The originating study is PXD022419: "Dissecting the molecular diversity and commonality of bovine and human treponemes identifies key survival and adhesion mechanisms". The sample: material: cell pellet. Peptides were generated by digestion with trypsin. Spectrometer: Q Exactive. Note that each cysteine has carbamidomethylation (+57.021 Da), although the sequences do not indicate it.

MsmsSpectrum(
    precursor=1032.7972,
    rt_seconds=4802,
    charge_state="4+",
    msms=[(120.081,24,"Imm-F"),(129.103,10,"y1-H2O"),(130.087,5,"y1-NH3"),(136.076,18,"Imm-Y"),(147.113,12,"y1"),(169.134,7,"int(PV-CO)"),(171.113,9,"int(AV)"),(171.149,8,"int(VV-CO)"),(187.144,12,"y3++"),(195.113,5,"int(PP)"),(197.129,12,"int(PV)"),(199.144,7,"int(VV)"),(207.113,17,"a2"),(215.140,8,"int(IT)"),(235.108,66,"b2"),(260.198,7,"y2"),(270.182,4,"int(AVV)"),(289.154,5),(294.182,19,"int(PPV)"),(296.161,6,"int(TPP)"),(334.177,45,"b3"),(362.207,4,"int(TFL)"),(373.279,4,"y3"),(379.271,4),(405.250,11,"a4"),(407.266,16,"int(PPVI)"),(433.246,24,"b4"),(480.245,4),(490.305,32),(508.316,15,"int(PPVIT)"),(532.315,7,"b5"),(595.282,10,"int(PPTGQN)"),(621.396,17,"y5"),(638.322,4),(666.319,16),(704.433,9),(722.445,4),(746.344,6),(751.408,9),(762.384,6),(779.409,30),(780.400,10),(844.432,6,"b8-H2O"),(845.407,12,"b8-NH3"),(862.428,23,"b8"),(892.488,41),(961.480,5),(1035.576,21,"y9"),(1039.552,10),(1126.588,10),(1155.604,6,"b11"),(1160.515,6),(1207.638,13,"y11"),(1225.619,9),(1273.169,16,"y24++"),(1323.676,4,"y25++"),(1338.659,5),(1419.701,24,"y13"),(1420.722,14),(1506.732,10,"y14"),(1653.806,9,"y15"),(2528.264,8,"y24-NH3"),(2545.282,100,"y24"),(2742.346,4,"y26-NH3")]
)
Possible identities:
  YAVVVDNTPPVITLTPPTGQNALIFSPDGDGNKDTFLIK | 0.90
Formula: C188H295N45O59 | Monoisotopic mass: 4127.1467 Da | Bonds covered: 17 of 38 | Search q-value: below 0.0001 | Measured neutral mass: 4127.160 Da | Order not shown by the fragments: Y1-A2, D6-T8, P9-V11, I12-L14, P16-I24, P27-D28, G29-D30, G31-D34, T35-F36